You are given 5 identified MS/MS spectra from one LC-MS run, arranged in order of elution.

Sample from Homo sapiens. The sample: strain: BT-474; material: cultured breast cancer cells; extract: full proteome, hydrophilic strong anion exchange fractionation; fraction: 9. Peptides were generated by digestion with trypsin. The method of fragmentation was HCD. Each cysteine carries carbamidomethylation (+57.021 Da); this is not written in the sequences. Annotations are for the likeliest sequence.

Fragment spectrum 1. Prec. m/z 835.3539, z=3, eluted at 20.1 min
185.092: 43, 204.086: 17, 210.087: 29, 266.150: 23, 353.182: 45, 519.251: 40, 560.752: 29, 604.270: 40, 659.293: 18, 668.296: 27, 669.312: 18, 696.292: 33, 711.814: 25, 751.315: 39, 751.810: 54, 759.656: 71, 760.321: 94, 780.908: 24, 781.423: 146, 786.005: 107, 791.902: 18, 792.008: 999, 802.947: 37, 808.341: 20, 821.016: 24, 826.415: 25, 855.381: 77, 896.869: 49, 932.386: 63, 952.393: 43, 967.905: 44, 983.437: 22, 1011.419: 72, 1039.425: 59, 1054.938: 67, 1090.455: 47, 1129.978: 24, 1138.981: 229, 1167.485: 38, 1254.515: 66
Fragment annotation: y4 at 519.25 | y7 +SSD at 808.34 | y9 +GS at 952.39 | y10 +S at 1039.43 | y11 +Q at 1167.49 | y12 +S at 1254.52 | y13++ +H at 696.29 | y14++ +Q at 760.32 | y17++ +SAD at 896.87 | y18++ +A at 932.39 | y19++ +A at 967.91 | y20++ +S at 1011.42 | y21++ +S at 1054.94 | y22++ +A at 1090.46 | y23++ +P at 1138.98 | y23+++ at 759.66 | y24+++ +P at 792.01 | y14-H2O++ at 751.32 | y14-NH3++ at 751.81 | y23-H2O++ at 1129.98 | b2-H2O at 210.09 | int. PPA at 266.15 | int. PPAS at 353.18
Peptide call: (carb)-SPPASSAASADQHSQSGSSSDNTER, 99%
Modified residues: carbamylation on the N-terminus
Calculated mass: 2503.0443 Da
Source protein: YY1-associated factor 2 (YAF2, Q8IY57)
Residues whose order the peaks leave open: S9-D11, G17-S18, S19-D21, N22-R25

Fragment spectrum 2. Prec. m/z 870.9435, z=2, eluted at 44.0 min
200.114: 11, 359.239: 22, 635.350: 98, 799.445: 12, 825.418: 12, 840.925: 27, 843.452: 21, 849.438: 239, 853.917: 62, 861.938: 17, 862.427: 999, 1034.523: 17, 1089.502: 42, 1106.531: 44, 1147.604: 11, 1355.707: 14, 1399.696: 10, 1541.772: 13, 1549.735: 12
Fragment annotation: y3 +LAR at 359.24 | y5 +FE at 635.35 | y9 at 1034.52 | y10 +L at 1147.60 | y12 +AH at 1355.71 | y14 +GE at 1541.77 | b1 +(carb)-R at 200.11 | b10 at 1106.53 | b10-NH3 at 1089.50 | b14-NH3 at 1549.74 | p-H2O++ at 861.94 | p-NH3++ at 862.43
Peptide call: (carb)-RGEAHLAVNDFELAR, 90%
Modified residues: carbamylation on the N-terminus
Calculated mass: 1739.8703 Da
Source protein: Peptidyl-prolyl cis-trans isomerase FKBP4 (FKBP4, Q02790)
Residues whose order the peaks leave open: G2-E3, A4-H5, A7-D10, F11-E12, L13-R15

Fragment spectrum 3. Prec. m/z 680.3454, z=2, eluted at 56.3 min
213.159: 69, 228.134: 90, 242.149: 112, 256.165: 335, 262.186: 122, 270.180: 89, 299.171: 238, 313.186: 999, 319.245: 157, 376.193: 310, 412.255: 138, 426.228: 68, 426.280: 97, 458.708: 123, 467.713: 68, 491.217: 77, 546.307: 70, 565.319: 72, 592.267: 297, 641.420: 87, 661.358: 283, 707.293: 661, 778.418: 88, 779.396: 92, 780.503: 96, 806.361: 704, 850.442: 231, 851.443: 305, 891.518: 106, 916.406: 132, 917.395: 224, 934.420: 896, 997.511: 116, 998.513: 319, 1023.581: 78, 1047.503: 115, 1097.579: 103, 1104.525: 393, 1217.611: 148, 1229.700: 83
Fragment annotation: y4 at 376.19 | y5 +D at 491.22 | y6 +T at 592.27 | y7 +D at 707.29 | y8 +V at 806.36 | y9 +Q at 934.42 | y9++ at 467.71 | y10 +I at 1047.50 | y11 +G at 1104.53 | y12 +L at 1217.61 | b2 +(carb)-VL at 256.17 | b3 +G at 313.19 | y9-H2O at 916.41 | y9-NH3 at 917.40 | y9-H2O++ at 458.71 | int. QV at 228.13 | int. IQ at 242.15 | int. GIQ at 299.17 | int. LGIQ at 412.26
Peptide call: (carb)-VLGIQVDTDGSGR, 99%
Modified residues: carbamylation on the N-terminus
Calculated mass: 1358.6790 Da
Source protein: DNA replication licensing factor MCM5 (MCM5, P33992)
Residues whose order the peaks leave open: G10-R13

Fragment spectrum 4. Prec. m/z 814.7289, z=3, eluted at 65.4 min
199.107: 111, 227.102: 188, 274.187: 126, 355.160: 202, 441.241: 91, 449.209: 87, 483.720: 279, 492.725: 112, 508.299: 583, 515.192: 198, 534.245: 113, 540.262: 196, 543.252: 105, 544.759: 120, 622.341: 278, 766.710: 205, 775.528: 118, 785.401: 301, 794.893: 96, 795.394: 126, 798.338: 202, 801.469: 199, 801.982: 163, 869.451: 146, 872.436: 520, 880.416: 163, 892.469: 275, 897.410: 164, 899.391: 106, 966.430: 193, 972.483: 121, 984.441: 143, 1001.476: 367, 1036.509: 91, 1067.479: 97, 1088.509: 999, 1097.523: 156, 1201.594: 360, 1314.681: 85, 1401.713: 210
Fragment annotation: y2 +VR at 274.19 | y4 +PH at 508.30 | y5 +N at 622.34 | y6 +Y at 785.40 | y7 +S at 872.44 | y8 +E at 1001.48 | y9 +S at 1088.51 | y9++ at 544.76 | y10 +L at 1201.59 | y11 +L at 1314.68 | y12 +S at 1401.71 | y16++ at 892.47 | y17++ +C at 972.48 | y18++ +Q at 1036.51 | y20+++ +PE at 766.71 | y8-NH3++ at 492.73 | int. PE-CO at 199.11 | int. PE at 227.10 | int. PEQ at 355.16 | int. PEQC at 515.19
Peptide call: (carb)-TPEQCPSVVSLLSESYNPHVR, 99%
Modified residues: carbamylation on the N-terminus
Calculated mass: 2441.1645 Da
Source protein: 26S proteasome non-ATPase regulatory subunit 1 (PSMD1, Q99460)
Residues whose order the peaks leave open: P2-E3, P6-V9, P18-H19, V20-R21

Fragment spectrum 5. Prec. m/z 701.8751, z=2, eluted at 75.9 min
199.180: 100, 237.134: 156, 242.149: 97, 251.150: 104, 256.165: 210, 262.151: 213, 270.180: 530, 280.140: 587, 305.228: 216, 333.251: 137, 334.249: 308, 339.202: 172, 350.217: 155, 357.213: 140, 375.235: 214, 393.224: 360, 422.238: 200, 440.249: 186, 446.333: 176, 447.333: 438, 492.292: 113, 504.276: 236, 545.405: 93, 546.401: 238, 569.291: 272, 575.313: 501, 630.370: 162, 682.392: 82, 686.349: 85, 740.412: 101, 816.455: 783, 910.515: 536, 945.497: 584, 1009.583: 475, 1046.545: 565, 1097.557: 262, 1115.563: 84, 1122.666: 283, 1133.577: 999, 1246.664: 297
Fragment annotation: y2 +SR at 262.15 | y3 +L at 375.24 | y4 +E at 504.28 | y5 +A at 575.31 | y7 +LQ at 816.46 | y8 +E at 945.50 | y9 +T at 1046.55 | y10 +S at 1133.58 | y11 +L at 1246.66 | b2 +(carb)-LL at 270.18 | b3 +S at 357.21 | y6-NH3 at 686.35 | y10-H2O at 1115.56 | b3-H2O at 339.20 | b4-H2O at 440.25 | b5-H2O at 569.29 | int. LQ at 242.15
Peptide call: (carb)-LLSTELQAELSR, 99%
Modified residues: carbamylation on the N-terminus
Calculated mass: 1401.7464 Da
Source protein: Protein canopy homolog 4 (CNPY4, Q8N129)
Residues whose order the peaks leave open: L6-Q7, S11-R12